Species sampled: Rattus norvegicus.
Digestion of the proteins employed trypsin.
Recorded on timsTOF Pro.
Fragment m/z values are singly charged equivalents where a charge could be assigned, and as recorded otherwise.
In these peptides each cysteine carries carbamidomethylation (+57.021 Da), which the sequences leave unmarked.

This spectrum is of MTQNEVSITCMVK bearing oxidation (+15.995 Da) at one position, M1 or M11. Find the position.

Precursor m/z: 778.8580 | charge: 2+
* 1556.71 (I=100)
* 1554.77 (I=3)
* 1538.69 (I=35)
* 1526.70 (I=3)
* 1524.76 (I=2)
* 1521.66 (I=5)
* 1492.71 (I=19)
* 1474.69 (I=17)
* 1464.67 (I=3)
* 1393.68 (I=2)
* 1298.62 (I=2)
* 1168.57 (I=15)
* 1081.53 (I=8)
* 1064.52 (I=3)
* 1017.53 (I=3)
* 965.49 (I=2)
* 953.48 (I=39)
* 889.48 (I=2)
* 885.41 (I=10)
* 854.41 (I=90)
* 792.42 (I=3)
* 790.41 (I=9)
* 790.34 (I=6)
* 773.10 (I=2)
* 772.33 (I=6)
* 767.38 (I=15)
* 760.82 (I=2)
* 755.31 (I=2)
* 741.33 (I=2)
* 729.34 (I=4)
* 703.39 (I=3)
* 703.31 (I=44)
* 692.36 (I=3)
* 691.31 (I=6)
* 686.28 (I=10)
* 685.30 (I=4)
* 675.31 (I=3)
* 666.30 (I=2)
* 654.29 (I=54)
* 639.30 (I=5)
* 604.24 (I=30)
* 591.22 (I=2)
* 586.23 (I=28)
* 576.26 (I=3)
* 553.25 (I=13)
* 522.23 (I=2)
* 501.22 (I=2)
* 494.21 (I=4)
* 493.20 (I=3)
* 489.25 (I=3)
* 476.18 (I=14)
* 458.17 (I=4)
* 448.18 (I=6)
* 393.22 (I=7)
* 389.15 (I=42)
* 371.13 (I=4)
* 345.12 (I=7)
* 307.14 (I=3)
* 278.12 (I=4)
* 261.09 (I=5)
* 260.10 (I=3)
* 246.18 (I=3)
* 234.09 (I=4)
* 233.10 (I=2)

The modification must be on M11, not on M1, to fit y5+ at 654.29, b6+ at 703.31 and y7+ at 854.41. The peptide is MTQNEVSITCM[Oxidation]VK; the site is M11.

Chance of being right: 99%
Annotated peaks: 233.10 [b2+], 246.18 [y2+], 393.22 [y3+], 458.17 [b4-NH3+], 489.25 [y4-CH4SO+], 553.25 [y4+], 586.23 [b5-H2O+], 604.24 [b5+], 654.29 [y5+], 675.31 [a6+], 685.30 [b6-H2O+], 686.28 [b6-NH3+], 703.31 [b6+], 767.38 [y6+], 772.33 [b7-H2O+], 790.34 [b7+], 790.41 [y7-CH4SO+], 854.41 [y7+], 885.41 [b8-H2O+], 889.48 [y8-CH4SO+], 953.48 [y8+], 1556.71 [precursor+]